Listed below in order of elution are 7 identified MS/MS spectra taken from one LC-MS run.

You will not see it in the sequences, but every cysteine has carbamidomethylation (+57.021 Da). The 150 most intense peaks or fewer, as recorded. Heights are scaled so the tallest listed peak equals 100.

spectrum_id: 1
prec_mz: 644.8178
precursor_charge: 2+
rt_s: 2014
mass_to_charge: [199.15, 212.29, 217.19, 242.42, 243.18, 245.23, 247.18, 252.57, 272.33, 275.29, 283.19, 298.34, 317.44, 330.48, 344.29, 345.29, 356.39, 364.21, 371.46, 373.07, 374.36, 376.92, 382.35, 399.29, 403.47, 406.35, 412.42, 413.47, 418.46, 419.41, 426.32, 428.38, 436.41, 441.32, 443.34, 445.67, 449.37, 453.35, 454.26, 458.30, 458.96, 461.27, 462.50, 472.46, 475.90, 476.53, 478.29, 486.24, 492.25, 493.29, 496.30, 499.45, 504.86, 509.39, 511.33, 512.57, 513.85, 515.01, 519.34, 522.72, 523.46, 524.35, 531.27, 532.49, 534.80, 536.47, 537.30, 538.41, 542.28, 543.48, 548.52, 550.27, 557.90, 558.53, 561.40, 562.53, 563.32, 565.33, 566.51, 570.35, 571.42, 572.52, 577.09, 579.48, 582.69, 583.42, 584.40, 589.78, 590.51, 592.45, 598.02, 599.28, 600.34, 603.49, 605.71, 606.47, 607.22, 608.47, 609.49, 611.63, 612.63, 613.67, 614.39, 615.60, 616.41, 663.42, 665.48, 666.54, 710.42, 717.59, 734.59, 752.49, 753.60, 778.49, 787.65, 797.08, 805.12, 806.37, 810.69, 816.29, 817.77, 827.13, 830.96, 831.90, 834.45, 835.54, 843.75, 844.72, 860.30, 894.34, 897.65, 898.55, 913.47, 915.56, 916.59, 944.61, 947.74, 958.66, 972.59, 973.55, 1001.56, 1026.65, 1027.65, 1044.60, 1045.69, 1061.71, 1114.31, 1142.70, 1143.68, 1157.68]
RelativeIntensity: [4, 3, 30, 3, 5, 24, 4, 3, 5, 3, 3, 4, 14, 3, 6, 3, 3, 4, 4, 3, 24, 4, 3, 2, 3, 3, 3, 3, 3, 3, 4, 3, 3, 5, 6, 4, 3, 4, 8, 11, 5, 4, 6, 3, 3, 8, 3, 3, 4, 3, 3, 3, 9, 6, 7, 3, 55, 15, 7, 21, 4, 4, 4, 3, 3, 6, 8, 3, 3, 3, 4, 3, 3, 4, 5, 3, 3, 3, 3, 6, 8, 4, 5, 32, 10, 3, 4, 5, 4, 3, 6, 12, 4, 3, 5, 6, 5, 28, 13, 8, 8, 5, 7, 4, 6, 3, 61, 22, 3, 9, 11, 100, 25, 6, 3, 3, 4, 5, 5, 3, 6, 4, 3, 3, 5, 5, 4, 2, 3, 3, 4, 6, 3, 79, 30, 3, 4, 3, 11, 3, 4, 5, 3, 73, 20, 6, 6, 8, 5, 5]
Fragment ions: 317.44 y3, 511.33 y5, 608.47 y6, 665.48 y7, 752.49 y8, 915.56 y9, 458.30 y9++, 1044.60 y10, 522.72 y10++, 1157.68 y11, 579.48 y11++, 245.23 b2, 374.36 b3, 537.30 b4, 778.49 b7, 835.54 b8, 972.59 b9, 1142.70 b11, 436.41 y4-H2O, 898.55 y9-NH3, 513.85 y10-H2O++, 519.34 b4-H2O, 663.42 b6-H2O, 217.19 a2, 509.39 a4, 538.41 b4 M+1, 609.49 y6 M+1, 666.54 y7 M+1, 753.60 y8 M+1, 916.59 y9 M+1, 973.55 b9 M+1, 1045.69 y10 M+1, 1143.68 b11 M+1
Possible identities:
- MLEYSGPGHGIK | 99%
Precursor error: -5.5 ppm
Backbone bonds with an ion: 10 of 11

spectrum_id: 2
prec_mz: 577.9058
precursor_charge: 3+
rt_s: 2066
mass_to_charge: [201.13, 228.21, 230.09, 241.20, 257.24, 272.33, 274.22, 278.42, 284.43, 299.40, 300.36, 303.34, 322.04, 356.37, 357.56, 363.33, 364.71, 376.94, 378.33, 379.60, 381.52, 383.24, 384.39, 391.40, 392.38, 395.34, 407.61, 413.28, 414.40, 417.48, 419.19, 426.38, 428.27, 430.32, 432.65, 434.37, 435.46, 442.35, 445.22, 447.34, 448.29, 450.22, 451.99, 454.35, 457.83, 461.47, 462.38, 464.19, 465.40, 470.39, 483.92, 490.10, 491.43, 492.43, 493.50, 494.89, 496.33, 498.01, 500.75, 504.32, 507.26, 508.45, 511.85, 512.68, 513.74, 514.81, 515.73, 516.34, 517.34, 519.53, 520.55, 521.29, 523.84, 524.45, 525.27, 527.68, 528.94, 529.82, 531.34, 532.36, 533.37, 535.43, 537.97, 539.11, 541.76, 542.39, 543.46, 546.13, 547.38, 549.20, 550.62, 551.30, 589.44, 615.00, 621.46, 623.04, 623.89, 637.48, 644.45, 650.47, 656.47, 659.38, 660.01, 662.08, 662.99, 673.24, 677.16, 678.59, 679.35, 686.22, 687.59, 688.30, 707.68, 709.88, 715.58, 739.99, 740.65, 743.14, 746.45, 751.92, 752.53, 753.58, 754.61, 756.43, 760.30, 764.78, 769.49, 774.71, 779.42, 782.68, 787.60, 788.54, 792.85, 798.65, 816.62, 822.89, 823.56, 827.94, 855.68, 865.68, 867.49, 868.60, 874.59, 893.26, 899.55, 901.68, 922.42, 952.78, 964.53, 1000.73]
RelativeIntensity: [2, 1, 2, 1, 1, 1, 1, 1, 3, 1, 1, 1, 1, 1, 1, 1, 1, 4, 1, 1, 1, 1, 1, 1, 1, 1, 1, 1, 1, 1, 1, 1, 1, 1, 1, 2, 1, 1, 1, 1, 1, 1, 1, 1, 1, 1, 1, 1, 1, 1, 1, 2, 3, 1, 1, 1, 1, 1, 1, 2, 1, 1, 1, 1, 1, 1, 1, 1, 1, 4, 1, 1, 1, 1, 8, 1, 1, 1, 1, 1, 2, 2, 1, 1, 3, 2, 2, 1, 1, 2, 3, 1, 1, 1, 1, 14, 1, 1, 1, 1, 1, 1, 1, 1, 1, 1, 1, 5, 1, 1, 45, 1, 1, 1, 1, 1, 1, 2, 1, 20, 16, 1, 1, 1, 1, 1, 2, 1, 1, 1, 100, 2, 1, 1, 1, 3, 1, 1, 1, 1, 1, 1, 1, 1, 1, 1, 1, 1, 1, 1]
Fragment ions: 752.53 y5, 376.94 y5++, 434.37 y6++, 623.04 y9++, 687.59 y10++, 751.92 y11++, 787.60 y12++, 525.27 y12+++, 822.89 y13++, 230.09 b3, 753.58 y5 M+1
Possible identities:
- SAAEEDFDDYERER | 99%
Precursor error: -3.7 ppm
Backbone bonds with an ion: 7 of 13
Source protein: Secretory 16, isoform I (Sec16, X2JEM2)
Location: 870-883

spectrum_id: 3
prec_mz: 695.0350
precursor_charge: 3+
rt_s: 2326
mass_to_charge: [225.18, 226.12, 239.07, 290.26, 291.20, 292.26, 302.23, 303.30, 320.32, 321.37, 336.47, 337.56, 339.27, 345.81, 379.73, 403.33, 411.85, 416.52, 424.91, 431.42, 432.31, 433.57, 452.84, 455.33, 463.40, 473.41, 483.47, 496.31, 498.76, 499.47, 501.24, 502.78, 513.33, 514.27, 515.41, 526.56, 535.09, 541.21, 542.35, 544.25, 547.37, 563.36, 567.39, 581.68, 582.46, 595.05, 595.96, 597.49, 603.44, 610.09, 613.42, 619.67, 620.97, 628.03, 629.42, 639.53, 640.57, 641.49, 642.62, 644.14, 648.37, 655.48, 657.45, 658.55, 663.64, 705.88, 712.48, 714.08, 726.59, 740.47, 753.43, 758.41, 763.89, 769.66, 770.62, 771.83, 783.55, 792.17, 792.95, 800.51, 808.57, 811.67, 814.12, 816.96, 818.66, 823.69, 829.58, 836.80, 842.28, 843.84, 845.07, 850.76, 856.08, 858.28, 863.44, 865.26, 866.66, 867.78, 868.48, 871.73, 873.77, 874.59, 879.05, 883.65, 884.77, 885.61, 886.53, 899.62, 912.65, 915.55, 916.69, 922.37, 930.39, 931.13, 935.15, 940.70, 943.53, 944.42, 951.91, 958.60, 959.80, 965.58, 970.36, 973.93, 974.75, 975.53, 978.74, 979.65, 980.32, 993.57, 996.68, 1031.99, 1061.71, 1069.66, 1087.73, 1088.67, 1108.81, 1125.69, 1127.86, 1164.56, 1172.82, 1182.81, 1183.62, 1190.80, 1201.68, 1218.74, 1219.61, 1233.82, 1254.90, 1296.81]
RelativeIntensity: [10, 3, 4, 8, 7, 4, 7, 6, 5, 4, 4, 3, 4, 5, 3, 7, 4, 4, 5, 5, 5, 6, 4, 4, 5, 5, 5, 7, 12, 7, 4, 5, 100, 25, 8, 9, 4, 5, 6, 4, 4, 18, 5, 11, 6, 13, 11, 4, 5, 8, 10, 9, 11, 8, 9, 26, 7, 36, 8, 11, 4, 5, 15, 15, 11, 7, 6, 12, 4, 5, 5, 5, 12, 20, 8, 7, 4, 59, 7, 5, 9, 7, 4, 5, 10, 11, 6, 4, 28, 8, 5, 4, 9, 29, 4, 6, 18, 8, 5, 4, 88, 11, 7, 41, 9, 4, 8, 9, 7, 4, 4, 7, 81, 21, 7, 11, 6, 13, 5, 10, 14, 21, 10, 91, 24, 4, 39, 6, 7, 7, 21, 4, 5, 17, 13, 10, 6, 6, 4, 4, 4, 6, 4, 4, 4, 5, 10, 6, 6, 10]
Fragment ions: 513.33 y4, 641.49 y5, 769.66 y6, 883.65 y7, 996.68 y8, 1125.69 y9, 563.36 y9++, 663.64 y11++, 714.08 y12++, 792.17 y14++, 873.77 y15++, 930.39 y16++, 973.93 y17++, 225.18 b2, 657.45 b6, 758.41 b7, 829.58 b8, 958.60 b9, 1087.73 b10, 978.74 y8-H2O, 740.47 b7-H2O, 629.42 a6, 514.27 y4 M+1, 642.62 y5 M+1, 770.62 y6 M+1, 884.77 y7 M+1, 1088.67 b10 M+1
Possible identities:
- HSLYGVTAEEINQKPIQR | 99%
Precursor error: -1.3 ppm
Backbone bonds with an ion: 13 of 17
Source protein: Discs large 5, isoform A (Dlg5, Q9VKG8)
Location: 840-857

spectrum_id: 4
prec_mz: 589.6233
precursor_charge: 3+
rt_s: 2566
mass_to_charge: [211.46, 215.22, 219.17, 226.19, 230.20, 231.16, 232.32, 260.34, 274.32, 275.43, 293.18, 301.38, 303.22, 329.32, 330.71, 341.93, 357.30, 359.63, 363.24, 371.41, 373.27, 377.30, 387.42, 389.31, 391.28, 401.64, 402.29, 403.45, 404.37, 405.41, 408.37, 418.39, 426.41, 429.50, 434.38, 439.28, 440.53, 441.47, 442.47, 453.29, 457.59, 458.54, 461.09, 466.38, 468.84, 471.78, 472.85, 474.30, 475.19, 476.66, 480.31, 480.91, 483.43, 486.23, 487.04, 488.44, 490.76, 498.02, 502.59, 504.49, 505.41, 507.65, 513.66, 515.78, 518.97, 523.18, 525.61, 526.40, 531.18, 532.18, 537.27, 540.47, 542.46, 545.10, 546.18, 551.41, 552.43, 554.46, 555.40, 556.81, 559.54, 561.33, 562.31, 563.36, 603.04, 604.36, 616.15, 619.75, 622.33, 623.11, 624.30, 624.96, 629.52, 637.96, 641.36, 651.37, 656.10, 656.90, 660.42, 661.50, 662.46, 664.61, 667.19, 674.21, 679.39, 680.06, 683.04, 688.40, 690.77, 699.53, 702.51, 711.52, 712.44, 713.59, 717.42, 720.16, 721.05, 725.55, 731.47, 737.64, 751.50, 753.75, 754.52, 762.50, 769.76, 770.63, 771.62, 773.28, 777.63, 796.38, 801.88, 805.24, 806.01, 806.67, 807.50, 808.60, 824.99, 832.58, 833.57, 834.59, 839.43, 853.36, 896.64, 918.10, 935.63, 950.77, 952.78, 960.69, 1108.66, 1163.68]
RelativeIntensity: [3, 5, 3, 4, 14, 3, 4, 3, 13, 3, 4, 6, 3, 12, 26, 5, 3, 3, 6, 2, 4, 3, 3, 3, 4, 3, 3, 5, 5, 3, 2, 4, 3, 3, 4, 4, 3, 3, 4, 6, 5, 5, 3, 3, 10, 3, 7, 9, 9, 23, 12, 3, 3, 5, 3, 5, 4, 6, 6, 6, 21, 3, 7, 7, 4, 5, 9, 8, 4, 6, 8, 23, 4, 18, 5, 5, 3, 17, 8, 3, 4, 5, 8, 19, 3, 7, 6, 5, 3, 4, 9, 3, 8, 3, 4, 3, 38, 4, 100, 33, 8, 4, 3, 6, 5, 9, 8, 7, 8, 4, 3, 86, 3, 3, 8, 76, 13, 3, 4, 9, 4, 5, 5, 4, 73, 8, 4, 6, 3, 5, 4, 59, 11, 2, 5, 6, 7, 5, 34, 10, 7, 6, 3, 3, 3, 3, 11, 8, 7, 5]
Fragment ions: 274.32 y2, 563.36 y4, 660.42 y5, 330.71 y5++, 807.50 y6, 935.63 y7, 1163.68 y9, 656.10 y10++, 720.16 y11++, 769.76 y12++, 805.24 y13++, 537.27 y13+++, 833.57 y14++, 230.20 b3, 329.32 b4, 604.36 b6, 717.42 b7, 960.69 b9, 554.46 b10++, 683.04 b12++, 480.31 y11+++ or b9++, 661.50 y5 M+1
Possible identities:
- TGAVQM(+15.99)LDKFPCEVR | 99%
Precursor error: -0.6 ppm
Backbone bonds with an ion: 13 of 14
Source protein: Methylcytosine dioxygenase TET (Tet, M9NEY8)
Location: 1944-1958

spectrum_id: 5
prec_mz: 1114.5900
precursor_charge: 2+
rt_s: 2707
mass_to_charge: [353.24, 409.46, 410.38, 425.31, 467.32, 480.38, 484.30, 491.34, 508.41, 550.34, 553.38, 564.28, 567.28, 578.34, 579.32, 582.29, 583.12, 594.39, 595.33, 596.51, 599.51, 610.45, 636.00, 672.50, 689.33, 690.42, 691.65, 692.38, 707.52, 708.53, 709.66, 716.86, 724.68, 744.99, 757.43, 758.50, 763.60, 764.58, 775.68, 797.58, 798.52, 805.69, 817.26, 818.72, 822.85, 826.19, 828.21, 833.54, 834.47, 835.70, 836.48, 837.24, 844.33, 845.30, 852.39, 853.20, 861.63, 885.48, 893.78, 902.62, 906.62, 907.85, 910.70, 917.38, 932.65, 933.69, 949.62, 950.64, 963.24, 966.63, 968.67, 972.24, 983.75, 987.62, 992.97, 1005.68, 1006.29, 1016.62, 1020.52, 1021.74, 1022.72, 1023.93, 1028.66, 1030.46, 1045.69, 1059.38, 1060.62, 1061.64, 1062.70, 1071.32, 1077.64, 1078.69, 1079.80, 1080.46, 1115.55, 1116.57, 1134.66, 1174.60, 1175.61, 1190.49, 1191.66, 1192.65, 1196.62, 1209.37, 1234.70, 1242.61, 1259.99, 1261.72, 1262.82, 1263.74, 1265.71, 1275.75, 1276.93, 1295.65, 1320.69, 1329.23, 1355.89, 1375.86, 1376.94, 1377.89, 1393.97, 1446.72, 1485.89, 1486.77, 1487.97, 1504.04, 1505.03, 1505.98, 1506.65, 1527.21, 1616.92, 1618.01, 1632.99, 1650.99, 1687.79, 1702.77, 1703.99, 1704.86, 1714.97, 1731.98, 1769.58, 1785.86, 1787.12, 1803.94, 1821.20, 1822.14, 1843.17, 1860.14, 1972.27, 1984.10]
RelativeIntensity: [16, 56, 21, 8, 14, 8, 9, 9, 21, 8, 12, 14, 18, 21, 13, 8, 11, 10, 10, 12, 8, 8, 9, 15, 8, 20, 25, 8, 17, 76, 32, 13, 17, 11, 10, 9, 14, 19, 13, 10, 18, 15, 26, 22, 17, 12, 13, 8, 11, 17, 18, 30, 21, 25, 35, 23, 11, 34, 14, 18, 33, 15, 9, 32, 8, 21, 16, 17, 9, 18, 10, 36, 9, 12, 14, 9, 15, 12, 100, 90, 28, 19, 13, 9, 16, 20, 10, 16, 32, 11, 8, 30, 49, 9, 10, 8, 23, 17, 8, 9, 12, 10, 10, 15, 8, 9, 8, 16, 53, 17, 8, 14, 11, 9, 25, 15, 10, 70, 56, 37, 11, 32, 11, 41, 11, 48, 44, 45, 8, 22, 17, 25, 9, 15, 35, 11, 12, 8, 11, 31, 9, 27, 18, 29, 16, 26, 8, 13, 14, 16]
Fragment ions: 409.46 y3, 508.41 y4, 835.70 y7, 906.62 y8, 1020.52 y9, 1261.72 y11, 1375.86 y12, 1504.04 y13, 1616.92 y14, 1972.27 y17, 1393.97 b12, 491.34 y4-NH3, 353.24 b3-NH3, 480.38 b4-H2O, 594.39 b5-H2O, 595.33 b5-NH3, 708.53 b6-NH3, 836.48 b7-NH3, 949.62 b8-H2O, 950.64 b8-NH3, 1077.64 b9-H2O, 1191.66 b10-NH3, 1632.99 b14-NH3, 1703.99 b15-NH3, 707.52 y6 or b6-H2O, 410.38 y3 M+1, 709.66 b6-NH3 M+1, 1192.65 b10-NH3 M+1, 1376.94 y12 M+1, 1505.03 y13 M+1, 1704.86 b15-NH3 M+1
Possible identities:
- QQIQNLQNQINAQQAVYVK | 99%
Precursor error: -2.5 ppm
Backbone bonds with an ion: 10 of 18
Source protein: Protein Gawky (gw, Q8SY33)
Location: 789-807

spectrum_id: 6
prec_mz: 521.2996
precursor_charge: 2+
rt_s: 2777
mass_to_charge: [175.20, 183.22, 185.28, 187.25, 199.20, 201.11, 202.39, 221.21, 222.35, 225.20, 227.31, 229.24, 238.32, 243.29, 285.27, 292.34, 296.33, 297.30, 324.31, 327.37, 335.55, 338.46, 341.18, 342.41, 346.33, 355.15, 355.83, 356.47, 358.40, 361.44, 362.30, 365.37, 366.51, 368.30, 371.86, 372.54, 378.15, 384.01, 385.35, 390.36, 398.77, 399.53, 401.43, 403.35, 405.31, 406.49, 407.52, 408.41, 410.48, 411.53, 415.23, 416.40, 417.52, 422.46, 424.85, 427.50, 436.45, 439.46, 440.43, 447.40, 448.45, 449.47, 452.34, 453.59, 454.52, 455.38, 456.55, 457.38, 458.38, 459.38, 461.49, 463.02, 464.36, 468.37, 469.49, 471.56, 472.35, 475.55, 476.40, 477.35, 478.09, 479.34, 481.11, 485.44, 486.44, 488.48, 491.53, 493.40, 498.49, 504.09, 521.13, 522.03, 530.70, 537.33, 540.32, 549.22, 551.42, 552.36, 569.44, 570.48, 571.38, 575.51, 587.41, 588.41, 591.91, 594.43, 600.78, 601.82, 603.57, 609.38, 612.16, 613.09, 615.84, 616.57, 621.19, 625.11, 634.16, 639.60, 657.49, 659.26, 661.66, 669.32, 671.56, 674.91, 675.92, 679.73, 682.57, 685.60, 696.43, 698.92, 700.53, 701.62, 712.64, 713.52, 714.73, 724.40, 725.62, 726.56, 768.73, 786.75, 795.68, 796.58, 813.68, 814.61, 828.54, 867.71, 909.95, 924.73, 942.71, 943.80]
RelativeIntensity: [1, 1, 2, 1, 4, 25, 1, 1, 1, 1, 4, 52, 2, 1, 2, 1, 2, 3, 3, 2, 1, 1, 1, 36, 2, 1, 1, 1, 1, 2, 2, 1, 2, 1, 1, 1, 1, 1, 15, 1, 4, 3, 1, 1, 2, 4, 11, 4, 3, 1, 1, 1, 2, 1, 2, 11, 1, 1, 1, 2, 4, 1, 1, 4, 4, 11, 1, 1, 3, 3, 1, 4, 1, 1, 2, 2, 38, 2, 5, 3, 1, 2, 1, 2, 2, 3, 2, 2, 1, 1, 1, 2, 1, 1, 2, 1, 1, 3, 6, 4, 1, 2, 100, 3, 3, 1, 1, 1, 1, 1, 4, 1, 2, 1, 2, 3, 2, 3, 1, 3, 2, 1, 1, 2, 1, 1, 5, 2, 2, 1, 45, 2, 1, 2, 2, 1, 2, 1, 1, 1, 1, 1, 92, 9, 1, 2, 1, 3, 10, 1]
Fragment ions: 385.35 y3, 472.35 y4, 587.41 y5, 700.53 y6, 813.68 y7, 407.52 y7++, 942.71 y8, 229.24 b2, 342.41 b3, 455.38 b4, 569.44 y5-H2O, 682.57 y6-H2O, 924.73 y8-H2O, 324.31 b3-H2O, 552.36 b5-H2O, 201.11 a2, 427.50 a4, 456.55 b4 M+1, 588.41 y5 M+1, 701.62 y6 M+1, 814.61 y7 M+1, 943.80 y8 M+1
Possible identities:
- VELLDSPIR | 99%
Precursor error: -1.9 ppm
Backbone bonds with an ion: 6 of 8
Source protein: Discs large 5, isoform A (Dlg5, Q9VKG8)
Location: 1729-1737

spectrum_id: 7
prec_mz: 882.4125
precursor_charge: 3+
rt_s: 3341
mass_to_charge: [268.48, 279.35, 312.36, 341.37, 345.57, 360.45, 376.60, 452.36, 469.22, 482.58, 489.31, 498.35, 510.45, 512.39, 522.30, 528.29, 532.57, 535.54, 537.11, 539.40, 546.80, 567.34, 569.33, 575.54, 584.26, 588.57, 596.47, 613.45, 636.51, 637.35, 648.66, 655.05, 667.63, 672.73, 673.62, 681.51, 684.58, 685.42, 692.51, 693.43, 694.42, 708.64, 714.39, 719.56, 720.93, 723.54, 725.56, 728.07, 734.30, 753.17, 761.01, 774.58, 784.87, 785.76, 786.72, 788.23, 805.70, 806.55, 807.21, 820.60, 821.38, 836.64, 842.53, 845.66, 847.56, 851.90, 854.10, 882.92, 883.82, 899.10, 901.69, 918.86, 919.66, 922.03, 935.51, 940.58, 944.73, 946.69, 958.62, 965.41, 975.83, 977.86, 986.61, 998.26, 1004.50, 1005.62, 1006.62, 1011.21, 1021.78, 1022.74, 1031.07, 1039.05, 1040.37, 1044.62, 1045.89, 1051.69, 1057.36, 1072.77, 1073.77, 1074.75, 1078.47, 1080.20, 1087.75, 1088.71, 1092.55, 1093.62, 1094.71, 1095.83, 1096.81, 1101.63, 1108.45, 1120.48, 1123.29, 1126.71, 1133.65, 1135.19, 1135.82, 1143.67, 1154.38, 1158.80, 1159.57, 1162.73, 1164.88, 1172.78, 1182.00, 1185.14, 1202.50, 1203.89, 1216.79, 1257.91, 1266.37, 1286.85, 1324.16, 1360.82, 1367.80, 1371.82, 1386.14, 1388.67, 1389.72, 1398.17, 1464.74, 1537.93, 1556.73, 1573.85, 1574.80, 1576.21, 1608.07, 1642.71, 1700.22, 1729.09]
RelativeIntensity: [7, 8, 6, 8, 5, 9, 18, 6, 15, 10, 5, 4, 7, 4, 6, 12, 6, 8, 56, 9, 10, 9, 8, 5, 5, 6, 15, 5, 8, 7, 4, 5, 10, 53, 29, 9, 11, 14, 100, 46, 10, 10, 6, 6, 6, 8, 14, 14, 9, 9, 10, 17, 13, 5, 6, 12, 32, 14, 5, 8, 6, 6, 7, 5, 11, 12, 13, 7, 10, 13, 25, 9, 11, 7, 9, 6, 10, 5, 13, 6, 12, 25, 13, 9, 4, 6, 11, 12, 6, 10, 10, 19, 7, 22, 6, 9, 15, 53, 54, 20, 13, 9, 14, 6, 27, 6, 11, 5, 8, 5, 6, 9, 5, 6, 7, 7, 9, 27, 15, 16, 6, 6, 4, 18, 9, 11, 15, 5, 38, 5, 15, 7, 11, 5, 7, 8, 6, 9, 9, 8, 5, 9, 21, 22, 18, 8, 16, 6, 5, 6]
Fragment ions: 360.45 y3, 692.51 y6, 805.70 y7, 918.86 y8, 975.83 y9, 1072.77 y10, 537.11 y10++, 1257.91 y13, 1039.05 y21++, 1096.81 y22++, 1182.00 y24++, 341.37 b4, 569.33 b6, 958.62 b10, 1087.75 b11, 1216.79 b12, 1388.67 b14, 723.54 b15++, 1573.85 b17, 977.86 b21++, 940.58 b10-H2O, 901.69 b9 or y8-NH3, 1143.67 y11 or b24++, 693.43 y6 M+1, 806.55 y7 M+1, 1088.71 b11 M+1, 1389.72 b14 M+1, 1574.80 b17 M+1
Possible identities:
- GEPGLDGFQGEEGDGGAPGLIGFQGQR | 99%
Precursor error: +0.1 ppm
Backbone bonds with an ion: 15 of 26
Source protein: Viking, isoform A (vkg, Q9VMV5)
Location: 1430-1456

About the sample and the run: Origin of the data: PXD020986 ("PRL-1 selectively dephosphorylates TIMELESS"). Origin (species): Drosophila melanogaster. Experimental condition: strain: S2; material: cells, immunoprecipitated gel band. Digestion protease: trypsin. Acquisition details: instrument LTQ Orbitrap Elite, fragmentation CID. Fragment masses are of low resolution, good to about 0.5 m/z.